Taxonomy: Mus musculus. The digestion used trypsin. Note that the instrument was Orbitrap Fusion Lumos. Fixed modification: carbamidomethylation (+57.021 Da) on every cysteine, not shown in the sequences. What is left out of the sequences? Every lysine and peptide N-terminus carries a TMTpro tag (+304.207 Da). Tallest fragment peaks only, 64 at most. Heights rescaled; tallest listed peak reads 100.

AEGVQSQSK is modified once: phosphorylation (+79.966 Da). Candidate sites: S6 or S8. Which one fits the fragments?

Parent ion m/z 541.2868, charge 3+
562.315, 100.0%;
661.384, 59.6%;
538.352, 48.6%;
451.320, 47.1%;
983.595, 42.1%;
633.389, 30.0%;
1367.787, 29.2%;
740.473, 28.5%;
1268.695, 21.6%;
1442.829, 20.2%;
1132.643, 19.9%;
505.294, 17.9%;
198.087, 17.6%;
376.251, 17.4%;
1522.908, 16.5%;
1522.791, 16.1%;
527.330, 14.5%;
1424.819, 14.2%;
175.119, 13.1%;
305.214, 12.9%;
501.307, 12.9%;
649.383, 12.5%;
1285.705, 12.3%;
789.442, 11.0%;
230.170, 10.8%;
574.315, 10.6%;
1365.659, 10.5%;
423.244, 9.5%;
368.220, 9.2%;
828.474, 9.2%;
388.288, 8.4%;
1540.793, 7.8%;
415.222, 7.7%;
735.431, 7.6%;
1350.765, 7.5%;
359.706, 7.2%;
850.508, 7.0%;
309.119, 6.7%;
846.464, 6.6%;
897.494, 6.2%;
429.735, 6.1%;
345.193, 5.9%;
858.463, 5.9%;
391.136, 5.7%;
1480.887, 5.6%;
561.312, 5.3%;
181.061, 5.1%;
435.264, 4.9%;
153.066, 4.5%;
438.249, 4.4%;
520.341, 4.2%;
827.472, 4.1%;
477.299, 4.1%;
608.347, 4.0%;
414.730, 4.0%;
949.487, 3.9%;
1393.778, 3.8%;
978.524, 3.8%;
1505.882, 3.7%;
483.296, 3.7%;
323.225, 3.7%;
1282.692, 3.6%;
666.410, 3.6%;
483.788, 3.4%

Evidence: y2 at 538.352 and y3 at 666.410. Fits S6. Does not fit S8. The site is S6, and the peptide is written AEGVQS[+79.9663]QSK.

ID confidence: 99%
Assigned peaks: b3 at 562.315, b4 at 661.384, y2 at 538.352, y1 at 451.320, a4 at 633.389, b2 at 505.294, b1 at 376.251, whole tag at 305.214, y3-NH3 at 649.383, b5 at 789.442, y4-H3PO4^2 at 368.220, y4-H3PO4 at 735.431, b6-H3PO4 at 858.463, y2-H2O at 520.341, a2 at 477.299, y3 at 666.410